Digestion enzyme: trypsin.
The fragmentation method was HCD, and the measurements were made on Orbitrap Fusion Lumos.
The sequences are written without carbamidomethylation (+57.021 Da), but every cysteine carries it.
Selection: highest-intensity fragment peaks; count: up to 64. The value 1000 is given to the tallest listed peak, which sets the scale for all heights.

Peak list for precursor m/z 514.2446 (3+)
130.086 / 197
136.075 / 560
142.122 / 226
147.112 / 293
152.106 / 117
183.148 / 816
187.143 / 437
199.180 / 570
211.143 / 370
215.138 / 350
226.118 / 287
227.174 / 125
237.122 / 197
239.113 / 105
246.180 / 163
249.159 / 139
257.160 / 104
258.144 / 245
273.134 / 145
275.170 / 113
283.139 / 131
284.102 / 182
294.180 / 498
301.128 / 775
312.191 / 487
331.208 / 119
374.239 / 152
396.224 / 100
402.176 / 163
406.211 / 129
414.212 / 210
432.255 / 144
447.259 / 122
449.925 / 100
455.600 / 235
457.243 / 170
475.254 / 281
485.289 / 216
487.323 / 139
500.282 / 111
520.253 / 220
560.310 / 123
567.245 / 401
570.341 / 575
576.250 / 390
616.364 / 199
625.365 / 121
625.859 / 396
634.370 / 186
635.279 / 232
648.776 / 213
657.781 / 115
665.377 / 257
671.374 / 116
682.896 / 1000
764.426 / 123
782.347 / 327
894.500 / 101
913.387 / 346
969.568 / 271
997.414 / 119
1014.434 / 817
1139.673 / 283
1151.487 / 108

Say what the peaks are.
147.112 -> y1, 275.170 -> y2, 406.211 -> y3, 520.253 -> y4, 635.279 -> y5, 782.347 -> y6, 913.387 -> y7, 1014.434 -> y8, 1151.487 -> y9, 576.250 -> y9(2+), 657.781 -> y10(2+), 227.174 -> b2, 130.086 -> y1-NH3, 257.160 -> y2-H2O, 258.144 -> y2-NH3, 997.414 -> y8-NH3, 567.245 -> y9-H2O(2+), 648.776 -> y10-H2O(2+), 199.180 -> a2, 402.176 -> int YHT, 414.212 -> int IYH, 136.075 -> imm. Y

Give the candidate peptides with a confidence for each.
IIYHTMFDNMQK (prob. 99%)